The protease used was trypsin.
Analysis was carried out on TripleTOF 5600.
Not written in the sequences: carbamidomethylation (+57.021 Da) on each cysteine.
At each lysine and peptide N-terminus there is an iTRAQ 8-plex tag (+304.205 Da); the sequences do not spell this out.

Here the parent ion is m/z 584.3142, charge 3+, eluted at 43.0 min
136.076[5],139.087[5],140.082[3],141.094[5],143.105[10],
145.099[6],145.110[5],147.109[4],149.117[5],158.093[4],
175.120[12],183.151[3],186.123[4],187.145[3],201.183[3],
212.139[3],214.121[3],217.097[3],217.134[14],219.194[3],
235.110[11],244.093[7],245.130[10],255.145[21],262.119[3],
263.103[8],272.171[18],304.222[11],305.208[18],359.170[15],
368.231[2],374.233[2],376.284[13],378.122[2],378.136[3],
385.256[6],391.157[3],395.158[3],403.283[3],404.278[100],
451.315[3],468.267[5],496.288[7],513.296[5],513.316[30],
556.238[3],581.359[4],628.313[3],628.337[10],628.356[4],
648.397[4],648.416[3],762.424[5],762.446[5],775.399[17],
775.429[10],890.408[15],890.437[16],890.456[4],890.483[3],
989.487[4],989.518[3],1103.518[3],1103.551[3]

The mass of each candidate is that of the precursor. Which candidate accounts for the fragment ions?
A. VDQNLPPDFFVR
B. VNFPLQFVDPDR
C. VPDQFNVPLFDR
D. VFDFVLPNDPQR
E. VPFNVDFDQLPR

E, i.e. VPFNVDFDQLPR.

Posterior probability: 99%
Peaks accounted for:
| m/z | ion |
|---|---|
| 175.120 | y1 |
| 272.171 | y2 |
| 385.256 | y3 |
| 513.316 | y4 |
| 628.337 | y5 |
| 775.399 | y6 |
| 890.437 | y7 |
| 989.518 | y8 |
| 1103.551 | y9 |
| 404.278 | b1 |
| 648.397 | b3 |
| 762.446 | b4 |
| 158.093 | y1-NH3 |
| 255.145 | y2-NH3 |
| 368.231 | y3-NH3 |
| 496.288 | y4-NH3 |
| 376.284 | a1 |
| 186.123 | internal-NV-CO |
| 214.121 | internal-NV |
| 217.134 | internal-PF-CO |
| 235.110 | internal-DF-CO |
| 244.093 | internal-DQ |
| 245.130 | internal-PF |
| 262.119 | internal-FN |
| 263.103 | internal-DF |
| 359.170 | internal-PFN |